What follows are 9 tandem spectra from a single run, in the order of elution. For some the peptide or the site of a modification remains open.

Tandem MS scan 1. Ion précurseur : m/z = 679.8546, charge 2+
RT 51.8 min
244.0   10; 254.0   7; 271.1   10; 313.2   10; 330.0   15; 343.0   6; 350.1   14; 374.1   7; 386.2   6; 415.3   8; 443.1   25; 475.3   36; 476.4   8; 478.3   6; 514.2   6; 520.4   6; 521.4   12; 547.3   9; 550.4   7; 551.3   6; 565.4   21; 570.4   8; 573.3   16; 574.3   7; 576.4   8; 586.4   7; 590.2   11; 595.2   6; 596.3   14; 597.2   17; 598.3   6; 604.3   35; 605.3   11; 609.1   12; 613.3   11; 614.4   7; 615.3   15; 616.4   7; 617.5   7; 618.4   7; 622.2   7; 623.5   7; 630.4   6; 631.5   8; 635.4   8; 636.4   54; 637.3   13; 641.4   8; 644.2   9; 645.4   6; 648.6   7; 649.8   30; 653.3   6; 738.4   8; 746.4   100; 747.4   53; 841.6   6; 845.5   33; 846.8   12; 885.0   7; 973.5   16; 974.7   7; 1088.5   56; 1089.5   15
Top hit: VK(carb)DQVAAETAQR
Estimated probability: 80%
Runners-up: (carb)-VKDQVAAETAQR [10%]
Measured neutral mass: 1357.695 Da
Ion assignments, taking the likeliest candidate: 271.1 (b2); 386.2 (b3); 475.3 (y4); 476.4 (y4 M+1); 514.2 (b4); 595.2 (b5-H2O); 596.3 (b5-NH3); 604.3 (y5); 605.3 (y5 M+1); 613.3 (b5); 630.4 (y11^2); 738.4 (b7-NH3); 746.4 (y7); 747.4 (y7 M+1); 845.5 (y8); 973.5 (y9); 974.7 (y9 M+1); 1088.5 (y10); 1089.5 (y10 M+1)

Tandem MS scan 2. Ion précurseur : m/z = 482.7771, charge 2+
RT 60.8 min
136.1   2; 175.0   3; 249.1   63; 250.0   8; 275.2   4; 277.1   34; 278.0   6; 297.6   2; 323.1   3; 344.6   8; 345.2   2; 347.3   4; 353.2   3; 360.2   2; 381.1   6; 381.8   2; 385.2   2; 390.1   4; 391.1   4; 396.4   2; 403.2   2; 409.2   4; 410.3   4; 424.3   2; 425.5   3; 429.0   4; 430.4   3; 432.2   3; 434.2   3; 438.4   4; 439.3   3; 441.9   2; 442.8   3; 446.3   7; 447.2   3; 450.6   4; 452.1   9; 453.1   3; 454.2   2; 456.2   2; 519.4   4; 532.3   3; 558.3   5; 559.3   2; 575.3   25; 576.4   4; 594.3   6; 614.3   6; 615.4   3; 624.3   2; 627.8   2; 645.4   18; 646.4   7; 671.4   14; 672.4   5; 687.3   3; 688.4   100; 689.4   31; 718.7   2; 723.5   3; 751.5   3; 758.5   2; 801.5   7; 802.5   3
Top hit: YLLEK(carb)GAK
Estimated probability: 85%
Runners-up: YLLEKGAK(carb) [5%]
Error: +0.7 ppm; Measured neutral mass: 963.540 Da
Ion assignments, taking the likeliest candidate: 249.1 (a2); 275.2 (y3); 277.1 (b2); 344.6 (y6^2); 446.3 (y4); 519.4 (b4); 558.3 (y5-NH3); 559.3 (y5-NH3 M+1); 575.3 (y5); 576.4 (y5 M+1); 671.4 (y6-NH3); 688.4 (y6); 689.4 (y6 M+1)

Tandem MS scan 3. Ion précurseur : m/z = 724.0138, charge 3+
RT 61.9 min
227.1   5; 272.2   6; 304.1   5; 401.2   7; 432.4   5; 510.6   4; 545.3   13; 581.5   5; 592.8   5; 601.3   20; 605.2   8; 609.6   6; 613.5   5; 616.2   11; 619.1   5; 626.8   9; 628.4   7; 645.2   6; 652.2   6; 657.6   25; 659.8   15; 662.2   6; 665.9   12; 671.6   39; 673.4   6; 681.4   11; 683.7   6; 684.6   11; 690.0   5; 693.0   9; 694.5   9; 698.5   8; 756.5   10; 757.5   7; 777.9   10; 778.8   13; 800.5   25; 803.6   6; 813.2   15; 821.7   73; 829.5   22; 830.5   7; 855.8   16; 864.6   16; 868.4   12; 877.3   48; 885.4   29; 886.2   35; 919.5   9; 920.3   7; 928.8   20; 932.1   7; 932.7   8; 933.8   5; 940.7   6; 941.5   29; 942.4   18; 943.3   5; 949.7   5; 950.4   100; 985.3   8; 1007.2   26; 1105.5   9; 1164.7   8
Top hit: SAIEQSTSDYDK(carb)EKLQER
Estimated probability: 70%
Runners-up: SAIEQSTSDYDKEK(carb)LQER [15%]
Measured neutral mass: 2169.020 Da
Ion assignments, taking the likeliest candidate: 272.2 (b3); 304.1 (y2); 401.2 (b4); 545.3 (y4); 616.2 (b6); 626.8 (y9^2); 671.6 (y16^3); 673.4 (y5); 777.9 (y12^2); 821.7 (y13^2); 885.4 (y14^2); 919.5 (b9); 920.3 (b9 M+1); 950.4 (y15^2)

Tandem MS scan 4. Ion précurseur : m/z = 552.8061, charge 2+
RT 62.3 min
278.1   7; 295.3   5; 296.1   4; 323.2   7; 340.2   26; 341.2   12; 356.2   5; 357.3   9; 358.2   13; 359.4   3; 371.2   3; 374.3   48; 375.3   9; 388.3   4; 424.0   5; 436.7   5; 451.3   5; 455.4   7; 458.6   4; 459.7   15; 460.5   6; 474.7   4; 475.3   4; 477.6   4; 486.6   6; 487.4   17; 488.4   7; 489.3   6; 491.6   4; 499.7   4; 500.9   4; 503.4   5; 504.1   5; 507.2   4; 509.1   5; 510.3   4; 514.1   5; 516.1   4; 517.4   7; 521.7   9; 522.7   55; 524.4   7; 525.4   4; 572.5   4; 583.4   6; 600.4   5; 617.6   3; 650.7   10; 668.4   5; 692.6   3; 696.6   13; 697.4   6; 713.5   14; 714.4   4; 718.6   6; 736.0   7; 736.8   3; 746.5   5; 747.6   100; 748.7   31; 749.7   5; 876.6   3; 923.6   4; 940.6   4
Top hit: EGK(carb)PYIQVK
Estimated probability: 90%
Runners-up: n/a
Error: +0.1 ppm; Measured neutral mass: 1103.598 Da
Ion assignments: 340.2 (b3-H2O); 357.3 (y3-NH3); 358.2 (b3); 359.4 (b3 M+1); 374.3 (y3); 375.3 (y3 M+1); 455.4 (b4); 459.7 (y7^2); 487.4 (y4); 600.4 (b5-H2O); 650.7 (y5); 713.5 (b6-H2O); 747.6 (y6); 748.7 (y6 M+1); 940.6 (b8-H2O)

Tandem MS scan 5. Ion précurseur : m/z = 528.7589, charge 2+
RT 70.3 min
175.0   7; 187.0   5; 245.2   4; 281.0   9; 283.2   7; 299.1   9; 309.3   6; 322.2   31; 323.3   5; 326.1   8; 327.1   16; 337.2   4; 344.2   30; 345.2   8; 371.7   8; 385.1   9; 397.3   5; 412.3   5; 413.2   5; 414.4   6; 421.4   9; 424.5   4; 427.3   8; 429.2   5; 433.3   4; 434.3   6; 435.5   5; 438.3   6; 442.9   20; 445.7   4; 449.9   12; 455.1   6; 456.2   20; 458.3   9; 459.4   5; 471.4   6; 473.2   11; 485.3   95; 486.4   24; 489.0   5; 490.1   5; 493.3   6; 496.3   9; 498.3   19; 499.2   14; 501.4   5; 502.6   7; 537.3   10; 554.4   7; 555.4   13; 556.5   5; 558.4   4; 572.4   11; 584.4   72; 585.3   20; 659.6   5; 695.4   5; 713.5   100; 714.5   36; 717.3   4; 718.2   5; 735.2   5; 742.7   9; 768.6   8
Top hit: DGK(carb)EVYFR
Estimated probability: 90%
Runners-up: n/a
Error: -0.3 ppm; Measured neutral mass: 1055.503 Da
Ion assignments: 322.2 (y2); 326.1 (b3-H2O); 327.1 (b3-NH3); 344.2 (b3); 442.9 (y6^2); 456.2 (b4-NH3); 473.2 (b4); 485.3 (y3); 486.4 (y3 M+1); 554.4 (b5-H2O); 555.4 (b5-NH3); 556.5 (b5-NH3 M+1); 572.4 (b5); 584.4 (y4); 585.3 (y4 M+1); 695.4 (y5-H2O); 713.5 (y5); 714.5 (y5 M+1); 717.3 (b6-H2O)

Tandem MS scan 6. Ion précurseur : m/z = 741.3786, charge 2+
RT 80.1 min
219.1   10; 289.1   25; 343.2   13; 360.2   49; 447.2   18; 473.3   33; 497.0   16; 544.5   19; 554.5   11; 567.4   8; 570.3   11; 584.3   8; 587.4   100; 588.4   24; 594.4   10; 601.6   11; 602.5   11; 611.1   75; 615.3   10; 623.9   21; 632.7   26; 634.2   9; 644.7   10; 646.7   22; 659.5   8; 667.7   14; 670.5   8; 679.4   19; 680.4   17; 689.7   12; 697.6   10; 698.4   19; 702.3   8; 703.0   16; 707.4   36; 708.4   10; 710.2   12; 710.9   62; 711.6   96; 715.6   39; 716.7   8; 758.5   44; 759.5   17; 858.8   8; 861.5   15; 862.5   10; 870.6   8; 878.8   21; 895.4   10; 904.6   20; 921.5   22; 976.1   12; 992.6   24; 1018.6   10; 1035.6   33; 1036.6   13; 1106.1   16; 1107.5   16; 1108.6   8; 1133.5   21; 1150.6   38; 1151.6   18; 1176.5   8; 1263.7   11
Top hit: FALDNYK(carb)NLANR
Estimated probability: 85%
Runners-up: n/a
Error: +0.3 ppm; Measured neutral mass: 1480.743 Da
Ion assignments: 219.1 (b2); 289.1 (y2); 343.2 (y3-NH3); 360.2 (y3); 447.2 (b4); 473.3 (y4); 570.3 (y5-NH3); 587.4 (y5); 588.4 (y5 M+1); 758.5 (y6); 759.5 (y6 M+1); 895.4 (b7); 921.5 (y7); 1035.6 (y8); 1036.6 (y8 M+1); 1133.5 (y9-NH3); 1150.6 (y9); 1151.6 (y9 M+1); 1176.5 (b10-NH3); 1263.7 (y10)

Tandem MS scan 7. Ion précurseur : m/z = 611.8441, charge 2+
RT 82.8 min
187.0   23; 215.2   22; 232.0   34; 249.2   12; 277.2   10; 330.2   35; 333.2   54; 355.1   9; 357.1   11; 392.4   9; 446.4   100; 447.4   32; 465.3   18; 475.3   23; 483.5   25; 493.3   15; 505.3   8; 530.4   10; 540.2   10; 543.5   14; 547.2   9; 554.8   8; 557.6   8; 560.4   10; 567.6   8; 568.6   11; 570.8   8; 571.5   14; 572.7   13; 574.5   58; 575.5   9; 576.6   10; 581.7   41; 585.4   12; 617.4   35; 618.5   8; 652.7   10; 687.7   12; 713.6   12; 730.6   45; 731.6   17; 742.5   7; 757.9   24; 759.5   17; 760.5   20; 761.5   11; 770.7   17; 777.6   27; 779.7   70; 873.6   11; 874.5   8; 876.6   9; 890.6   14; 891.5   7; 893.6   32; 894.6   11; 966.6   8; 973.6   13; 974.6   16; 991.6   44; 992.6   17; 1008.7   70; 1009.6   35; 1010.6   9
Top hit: TLDYLK(carb)LTGR
Estimated probability: 90%
Runners-up: n/a
Error: +1.6 ppm; Measured neutral mass: 1221.674 Da
Ion assignments: 215.2 (b2); 232.0 (y2); 330.2 (b3); 333.2 (y3); 446.4 (y4); 447.4 (y4 M+1); 465.3 (a4); 475.3 (b4-H2O); 493.3 (b4); 617.4 (y5); 618.5 (y5 M+1); 730.6 (y6); 731.6 (y6 M+1); 759.5 (b6-H2O); 760.5 (b6-NH3); 761.5 (b6-NH3 M+1); 777.6 (b6); 873.6 (b7-NH3); 874.5 (b7-NH3 M+1); 876.6 (y7-NH3); 890.6 (b7); 891.5 (b7 M+1); 893.6 (y7); 894.6 (y7 M+1); 973.6 (b8-H2O); 974.6 (b8-NH3); 991.6 (b8); 992.6 (b8 M+1); 1008.7 (y8); 1009.6 (y8 M+1)

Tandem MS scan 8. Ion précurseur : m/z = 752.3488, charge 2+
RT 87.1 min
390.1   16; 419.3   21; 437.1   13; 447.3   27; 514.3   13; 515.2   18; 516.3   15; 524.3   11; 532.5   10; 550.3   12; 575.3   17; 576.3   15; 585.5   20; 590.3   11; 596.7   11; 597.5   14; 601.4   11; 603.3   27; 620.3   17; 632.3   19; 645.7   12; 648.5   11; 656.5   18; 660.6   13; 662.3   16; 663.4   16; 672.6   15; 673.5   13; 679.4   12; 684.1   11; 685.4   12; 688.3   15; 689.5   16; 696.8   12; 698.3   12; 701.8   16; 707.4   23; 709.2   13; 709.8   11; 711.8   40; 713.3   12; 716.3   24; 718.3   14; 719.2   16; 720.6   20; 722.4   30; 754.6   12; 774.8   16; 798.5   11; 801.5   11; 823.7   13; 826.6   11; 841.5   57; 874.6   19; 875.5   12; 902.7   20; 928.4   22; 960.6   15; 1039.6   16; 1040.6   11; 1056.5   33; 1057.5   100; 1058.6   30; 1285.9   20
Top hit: ESETPPLSSWK(carb)AE
Estimated probability: 85%
Runners-up: n/a
Error: -3.9 ppm; Measured neutral mass: 1502.683 Da
Ion assignments: 390.1 (y3); 419.3 (a4); 447.3 (b4); 841.5 (b8); 928.4 (b9); 960.6 (y8); 1057.5 (y9); 1058.6 (y9 M+1)

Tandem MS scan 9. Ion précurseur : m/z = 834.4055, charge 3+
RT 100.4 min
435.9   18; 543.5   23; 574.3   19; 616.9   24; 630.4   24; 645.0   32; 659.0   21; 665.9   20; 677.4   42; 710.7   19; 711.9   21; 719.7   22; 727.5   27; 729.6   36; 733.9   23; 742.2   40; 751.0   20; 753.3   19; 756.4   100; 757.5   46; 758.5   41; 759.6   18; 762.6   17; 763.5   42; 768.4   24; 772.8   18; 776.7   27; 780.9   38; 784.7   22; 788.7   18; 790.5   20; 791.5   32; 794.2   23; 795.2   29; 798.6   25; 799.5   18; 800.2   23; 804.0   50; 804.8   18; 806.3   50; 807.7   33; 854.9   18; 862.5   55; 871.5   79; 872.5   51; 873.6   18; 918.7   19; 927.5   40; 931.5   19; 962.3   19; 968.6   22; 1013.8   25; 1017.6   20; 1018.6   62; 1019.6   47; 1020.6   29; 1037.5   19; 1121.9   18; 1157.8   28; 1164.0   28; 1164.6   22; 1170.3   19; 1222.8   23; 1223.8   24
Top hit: YATQLAQLQEMGFFDPQENIR isolated at M+2
Estimated probability: 98%
Runners-up: n/a
Measured neutral mass: 2500.195 Da (M+2 peak)
Ion assignments: 630.4 (b6-H2O or b11-H2O^2); 677.4 (y11^2); 742.2 (y12^2); 756.4 (y6); 757.5 (y6 M+1); 806.3 (y13^2 or b14-H2O^2); 862.5 (y14^2); 871.5 (y7); 962.3 (y16^2); 1017.6 (b9); 1018.6 (y8); 1019.6 (y8 M+1); 1222.8 (y10)

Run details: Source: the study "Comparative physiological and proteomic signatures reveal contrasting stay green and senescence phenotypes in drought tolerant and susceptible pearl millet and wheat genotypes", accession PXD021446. Species in the dataset: Triticum aestivum and [Pennisetum] glaucum subsp. monodii. Peptides were generated by digestion with trypsin. Acquired on LTQ Orbitrap Elite with CID. Low-resolution MS/MS; allow 0.5 m/z on fragment masses.